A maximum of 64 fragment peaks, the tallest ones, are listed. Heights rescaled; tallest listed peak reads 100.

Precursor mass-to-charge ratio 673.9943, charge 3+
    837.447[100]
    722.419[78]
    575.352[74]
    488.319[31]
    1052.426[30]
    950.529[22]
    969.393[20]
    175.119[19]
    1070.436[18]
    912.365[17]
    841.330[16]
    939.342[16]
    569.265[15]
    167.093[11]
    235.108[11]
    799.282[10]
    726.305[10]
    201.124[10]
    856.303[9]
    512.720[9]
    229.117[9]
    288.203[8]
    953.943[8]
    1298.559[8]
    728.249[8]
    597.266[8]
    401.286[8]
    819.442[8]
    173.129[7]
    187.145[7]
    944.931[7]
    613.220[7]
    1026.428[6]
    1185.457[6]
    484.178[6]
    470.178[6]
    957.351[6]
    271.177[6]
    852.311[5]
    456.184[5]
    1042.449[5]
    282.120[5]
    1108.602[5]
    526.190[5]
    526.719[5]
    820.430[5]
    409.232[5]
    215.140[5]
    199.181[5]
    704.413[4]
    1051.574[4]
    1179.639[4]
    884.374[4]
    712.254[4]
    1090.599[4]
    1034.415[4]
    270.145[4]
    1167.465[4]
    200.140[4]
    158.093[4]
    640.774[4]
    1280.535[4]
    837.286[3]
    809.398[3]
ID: ISDSH[Carbamidomethyl]EDAGTLDFSSLLR - high
Precursor mass error: +3.2 ppm
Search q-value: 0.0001
Order not fixed by the main ion series: D3-S4
Peak assignments: y(1)-NH3 158.093, a(2) 173.129, y(1) 175.119, internal-TL-CO 187.145, b(2) 201.124, internal-TL 215.140, internal-LD 229.117, internal-FS 235.108, y(2)-NH3 271.177, internal-SH[Carbamidomethyl] 282.120, y(2) 288.203, y(3) 401.286, internal-SDSH[Carbamidomethyl] 484.178, y(4) 488.319, internal-DSH[Carbamidomethyl]E 526.190, b(10)-H2O^2 526.719, a(5) 569.265, y(5) 575.352, b(5) 597.266, b(12)-H2O^2 640.774, y(6)-H2O 704.413, y(6) 722.419, b(6) 726.305, y(14)^2 809.398, y(7)-H2O 819.442, y(7) 837.447, b(7) 841.330, a(8) 884.374, b(8) 912.365, y(17)-H2O^2 944.931, y(8) 950.529, y(17)^2 953.943, b(9) 969.393, a(10) 1042.449, y(9) 1051.574, b(10)-H2O 1052.426, b(10) 1070.436, y(10)-H2O 1090.599, y(10) 1108.602, y(11) 1179.639, b(12)-H2O 1280.535, b(12) 1298.559

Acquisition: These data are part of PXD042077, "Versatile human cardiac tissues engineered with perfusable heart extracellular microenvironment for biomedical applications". The sample analysed here came from Sus scrofa domesticus. Experimental condition: material: decellularized heart extracellular matrix hydrogel. Proteins were cut into peptides with trypsin. Instrument: Q Exactive HF, HCD.